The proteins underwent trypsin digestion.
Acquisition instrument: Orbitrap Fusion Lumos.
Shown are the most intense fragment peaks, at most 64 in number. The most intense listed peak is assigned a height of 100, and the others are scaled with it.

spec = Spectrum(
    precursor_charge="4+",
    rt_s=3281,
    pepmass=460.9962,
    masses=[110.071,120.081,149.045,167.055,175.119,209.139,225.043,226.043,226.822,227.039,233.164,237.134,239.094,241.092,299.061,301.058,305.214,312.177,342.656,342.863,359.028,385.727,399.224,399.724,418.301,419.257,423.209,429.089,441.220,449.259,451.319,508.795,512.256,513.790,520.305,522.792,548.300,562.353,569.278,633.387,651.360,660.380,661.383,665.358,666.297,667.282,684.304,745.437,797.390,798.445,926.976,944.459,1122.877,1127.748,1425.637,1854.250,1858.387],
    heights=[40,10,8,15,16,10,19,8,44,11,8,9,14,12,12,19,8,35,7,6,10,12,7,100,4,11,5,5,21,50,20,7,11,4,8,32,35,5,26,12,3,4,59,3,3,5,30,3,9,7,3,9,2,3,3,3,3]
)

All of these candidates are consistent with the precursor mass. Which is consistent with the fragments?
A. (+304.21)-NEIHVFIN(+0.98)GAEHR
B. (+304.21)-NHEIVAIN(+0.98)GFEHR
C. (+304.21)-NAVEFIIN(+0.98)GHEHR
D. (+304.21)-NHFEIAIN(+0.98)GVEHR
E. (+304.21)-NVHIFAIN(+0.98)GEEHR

(+304.21)-NEIHVFIN(+0.98)GAEHR, listed as A. How many b and y ions match? 17 for A, 8 for B, 4 for C, 4 for D and 4 for E.

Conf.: 0.99
Ions assigned: [(110.071, "imm H"), (120.081, "imm F"), (175.119, "y(1)"), (209.139, "internal HV-CO"), (237.134, "internal HV"), (305.214, "whole tag"), (312.177, "y(2)"), (342.656, "y(6)++"), (399.724, "b(4)++"), (419.257, "b(1)"), (423.209, "y(3)-H2O"), (441.220, "y(3)"), (449.259, "b(5)++"), (512.256, "y(4)"), (513.790, "b(6)-H2O++"), (520.305, "a(2)"), (522.792, "b(6)++"), (548.300, "b(2)"), (569.278, "y(5)"), (633.387, "a(3)"), (661.383, "b(3)"), (665.358, "b(9)++"), (666.297, "y(6)-H2O"), (667.282, "y(6)-NH3"), (684.304, "y(6)"), (797.390, "y(7)"), (798.445, "b(4)"), (944.459, "y(8)")]